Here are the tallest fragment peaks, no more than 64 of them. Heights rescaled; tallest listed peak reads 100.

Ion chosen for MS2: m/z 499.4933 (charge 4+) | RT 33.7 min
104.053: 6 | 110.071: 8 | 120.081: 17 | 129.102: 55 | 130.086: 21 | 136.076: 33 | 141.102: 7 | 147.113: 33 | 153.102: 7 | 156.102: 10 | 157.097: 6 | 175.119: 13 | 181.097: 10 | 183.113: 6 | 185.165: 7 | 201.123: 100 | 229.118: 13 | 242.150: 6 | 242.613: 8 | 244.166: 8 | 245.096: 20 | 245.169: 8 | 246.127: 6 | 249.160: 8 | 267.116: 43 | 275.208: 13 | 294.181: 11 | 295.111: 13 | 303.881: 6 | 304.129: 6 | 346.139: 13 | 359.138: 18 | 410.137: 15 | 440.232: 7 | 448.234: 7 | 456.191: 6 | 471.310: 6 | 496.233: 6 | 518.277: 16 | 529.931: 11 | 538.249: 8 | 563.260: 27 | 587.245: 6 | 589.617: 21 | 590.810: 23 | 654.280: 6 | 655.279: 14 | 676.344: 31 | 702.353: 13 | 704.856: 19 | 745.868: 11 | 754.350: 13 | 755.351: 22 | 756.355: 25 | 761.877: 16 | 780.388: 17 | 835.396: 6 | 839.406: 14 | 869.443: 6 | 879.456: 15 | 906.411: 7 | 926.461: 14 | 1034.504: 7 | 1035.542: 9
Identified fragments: immonium M 104.053 | y1-H2O 129.102 | y1-NH3 130.086 | immonium Y 136.076 | y1 147.113 | a2 201.123 | b2 229.118 | y4-H2O++ 242.150 | y2 275.208 | PM[Oxidation]N internal 359.138 | PM[Oxidation]NP internal 456.191 | b5 587.245 | y14+++ 589.617 | y9++ 590.810 | y11++ 704.856 | y12++ 761.877 | y13++ 835.396
Matches:
1. DIPM[Oxidation]NPMC[Carbamidomethyl]IYRSPEKK: high, 90%
Mods: oxidation on M4 and carbamidomethylation on C8
Theoretical neutral mass: 1993.9424 Da
Precursor mass error: +0.9 ppm
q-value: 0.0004
Protein: Antithrombin-III (SERPINC1, P01008)
Protein positions: 46-61
Observed mass: 1993.944 Da

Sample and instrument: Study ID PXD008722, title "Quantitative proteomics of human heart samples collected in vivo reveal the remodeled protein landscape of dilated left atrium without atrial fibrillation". Taxonomy: Homo sapiens. Digestion: trypsin. Instrument used: Q Exactive. Fragmentation used: HCD.